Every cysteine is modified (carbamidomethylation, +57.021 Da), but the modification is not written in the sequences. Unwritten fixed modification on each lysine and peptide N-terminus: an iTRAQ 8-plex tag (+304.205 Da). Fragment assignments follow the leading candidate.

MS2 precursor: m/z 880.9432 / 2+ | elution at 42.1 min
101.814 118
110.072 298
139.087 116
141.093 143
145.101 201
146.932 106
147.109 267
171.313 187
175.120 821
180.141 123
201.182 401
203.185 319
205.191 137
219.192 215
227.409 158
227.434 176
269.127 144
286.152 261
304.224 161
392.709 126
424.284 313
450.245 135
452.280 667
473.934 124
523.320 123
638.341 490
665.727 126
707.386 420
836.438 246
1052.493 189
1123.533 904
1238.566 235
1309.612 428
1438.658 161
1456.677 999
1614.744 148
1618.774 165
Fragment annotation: y1 (175.120) | y3 (450.245) | y6 (707.386) | y7 (836.438) | y9 (1052.493) | y10 (1123.533) | y11 (1238.566) | y12 (1309.612) | b1 (452.280) | b2 (523.320) | b3 (638.341) | y2-NH3 (286.152) | a1 (424.284)
Candidate: FADASEEAVSFQR
Match probability: 99%
Runners-up: none
Molecular formula: C70[13C]7H117N20[15N]O26; Theoretical neutral mass: 1759.8684 Da; Error: +2.0 ppm; Source protein: CAP-Gly domain containing linker protein 1 (CLIP1, A0A452FNI0); Protein positions: 814-826; Stretches of unproven order: S5-E6, A8-S10, F11-Q12

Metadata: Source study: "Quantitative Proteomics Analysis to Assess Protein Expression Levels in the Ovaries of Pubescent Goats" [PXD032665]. Organism of origin: Capra hircus. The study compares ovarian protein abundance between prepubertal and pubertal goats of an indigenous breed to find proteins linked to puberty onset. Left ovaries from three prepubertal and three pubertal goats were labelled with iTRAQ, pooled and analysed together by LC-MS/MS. Recorded for this sample: strain: Anhui white goat; material: ovary; itraq mix: prepubertal and pubertal ovaries. Proteolysis: trypsin. Instrument for these spectra: Q Exactive HF.